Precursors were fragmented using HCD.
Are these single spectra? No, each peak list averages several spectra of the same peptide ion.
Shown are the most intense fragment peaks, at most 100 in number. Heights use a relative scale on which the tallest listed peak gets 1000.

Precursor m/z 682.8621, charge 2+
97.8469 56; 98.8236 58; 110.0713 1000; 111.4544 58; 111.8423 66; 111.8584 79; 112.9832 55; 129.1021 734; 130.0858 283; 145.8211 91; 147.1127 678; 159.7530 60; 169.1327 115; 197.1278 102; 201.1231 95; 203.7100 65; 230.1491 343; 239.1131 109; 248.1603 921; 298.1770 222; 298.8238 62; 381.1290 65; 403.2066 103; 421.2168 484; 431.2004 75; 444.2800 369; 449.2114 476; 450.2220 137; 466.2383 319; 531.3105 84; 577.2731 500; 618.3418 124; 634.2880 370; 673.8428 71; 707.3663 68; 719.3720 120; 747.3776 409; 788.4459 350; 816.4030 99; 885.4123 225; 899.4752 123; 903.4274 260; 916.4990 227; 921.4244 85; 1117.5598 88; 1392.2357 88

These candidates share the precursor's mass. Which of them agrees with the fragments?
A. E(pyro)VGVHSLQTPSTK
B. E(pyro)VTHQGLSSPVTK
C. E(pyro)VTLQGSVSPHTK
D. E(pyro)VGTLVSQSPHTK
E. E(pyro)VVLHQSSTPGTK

Chosen: B (E(pyro)VTHQGLSSPVTK).

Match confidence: 0.99
Annotation:
110.0713 → H immonium
129.1021 → y1-18
130.0858 → y1-17
147.1127 → y1
169.1327 → PV-28 internal
197.1278 → PV internal
201.1231 → VT internal
230.1491 → y2-18
239.1131 → TH internal
248.1603 → y2
298.1770 → PVT internal
421.2168 → a4
431.2004 → b4-18
444.2800 → y4
449.2114 → b4
450.2220 → b4 iso1
466.2383 → VTHQ internal
531.3105 → y5
577.2731 → b5
618.3418 → y6
634.2880 → b6
673.8428 → precursor-18^2+
719.3720 → a7
747.3776 → b7
788.4459 → y8
816.4030 → b8-18
899.4752 → y9-17
903.4274 → b9-18
916.4990 → y9
921.4244 → b9
1117.5598 → b11